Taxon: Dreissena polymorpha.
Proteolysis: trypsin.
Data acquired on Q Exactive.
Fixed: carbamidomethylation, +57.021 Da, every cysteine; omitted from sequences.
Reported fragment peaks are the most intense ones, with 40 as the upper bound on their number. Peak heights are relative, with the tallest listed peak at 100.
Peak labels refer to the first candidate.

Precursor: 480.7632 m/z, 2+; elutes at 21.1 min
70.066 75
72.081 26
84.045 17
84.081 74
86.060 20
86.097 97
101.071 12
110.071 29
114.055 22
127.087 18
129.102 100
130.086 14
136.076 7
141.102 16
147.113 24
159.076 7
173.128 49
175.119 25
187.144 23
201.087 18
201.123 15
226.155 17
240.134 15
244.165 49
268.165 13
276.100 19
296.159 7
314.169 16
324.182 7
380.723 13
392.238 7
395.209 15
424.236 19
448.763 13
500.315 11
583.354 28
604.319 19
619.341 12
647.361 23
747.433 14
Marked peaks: [(70.066, "imm(P)"), (84.045, "imm(Q-NH3)"), (84.081, "imm(K-NH3)"), (86.060, "a1"), (86.097, "imm(L/I)"), (101.071, "imm(Q)"), (114.055, "b1"), (129.102, "y1-H2O"), (130.086, "y1-NH3"), (147.113, "y1"), (173.128, "internal SL-CO"), (201.087, "b2"), (201.123, "internal SL"), (226.155, "y2-H2O"), (244.165, "y2"), (276.100, "internal M(ox)Q"), (296.159, "b3-H2O"), (314.169, "b3"), (324.182, "y5++"), (380.723, "y6++"), (392.238, "y7-CH4SO++"), (424.236, "y7++"), (448.763, "parent-CH4SO++"), (500.315, "y4"), (583.354, "y5-CH4SO"), (647.361, "y5")]
Call: (ac)-ASLM(ox)QKPK
Match confidence: confident, 99%
Modified residues: acetylation on the N-terminus and oxidation on M4
Formula: C41H73N11O13S
Calculated mass: 959.5110 Da
Mass error: +0.9 ppm
Matched intensity: 76%
Bond coverage: 6 of 7
Protein's organism: Dreissena polymorpha
Precursor neutral mass: 959.512 Da
Residues whose order the peaks leave open: Q5-K6